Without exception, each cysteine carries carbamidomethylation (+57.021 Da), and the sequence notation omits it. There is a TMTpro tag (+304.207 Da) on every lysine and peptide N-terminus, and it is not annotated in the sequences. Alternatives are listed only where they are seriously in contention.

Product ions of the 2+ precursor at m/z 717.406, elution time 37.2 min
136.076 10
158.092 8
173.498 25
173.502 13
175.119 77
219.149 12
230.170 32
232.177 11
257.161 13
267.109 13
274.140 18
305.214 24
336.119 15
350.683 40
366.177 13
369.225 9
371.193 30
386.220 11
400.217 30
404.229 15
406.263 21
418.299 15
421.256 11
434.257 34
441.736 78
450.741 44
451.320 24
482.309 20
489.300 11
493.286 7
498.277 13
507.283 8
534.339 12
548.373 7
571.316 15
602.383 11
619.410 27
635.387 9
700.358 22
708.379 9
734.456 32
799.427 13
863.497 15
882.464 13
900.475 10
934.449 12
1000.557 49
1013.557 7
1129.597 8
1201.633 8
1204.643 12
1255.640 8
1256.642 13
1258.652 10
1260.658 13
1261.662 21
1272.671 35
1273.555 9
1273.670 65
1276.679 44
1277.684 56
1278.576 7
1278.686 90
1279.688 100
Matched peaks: 175.12 y1 | 421.26 y3 | 534.34 y4 | 635.39 y5 | 734.46 y6 | 863.50 y7 | 1000.56 y8 | 434.26 b1 | 571.32 b2 | 700.36 b3 | 799.43 b4 | 400.22 b4++ | 900.48 b5 | 450.74 b5++ | 1013.56 b6 | 507.28 b6++ | 158.09 y1-NH3 | 257.16 y2-NH3 | 404.23 y3-NH3 | 882.46 b5-H2O | 441.74 b5-H2O++ | 498.28 b6-H2O++ | 406.26 a1 | 366.18 int. HEV | 305.21 intact tag
Proposed peptides: {"EHEVTIFVR": "99%"}
Intensity explained: 40%
Cleavages seen: 7 of 8
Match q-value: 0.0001
From protein: ATP-citrate synthase (Acly, P16638)
Position in protein: 370-378
Precursor neutral mass: 1432.797 Da
Order not shown by the fragments: F7-V8

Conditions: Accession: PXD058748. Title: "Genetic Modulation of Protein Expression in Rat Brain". Taxon: Rattus norvegicus. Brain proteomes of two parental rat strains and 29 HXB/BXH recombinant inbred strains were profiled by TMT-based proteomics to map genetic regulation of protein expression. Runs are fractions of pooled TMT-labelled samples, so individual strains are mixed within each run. Sample details: material: whole brain. The proteins had been digested by trypsin. Fragmentation was carried out by HCD, with Orbitrap Fusion as the instrument.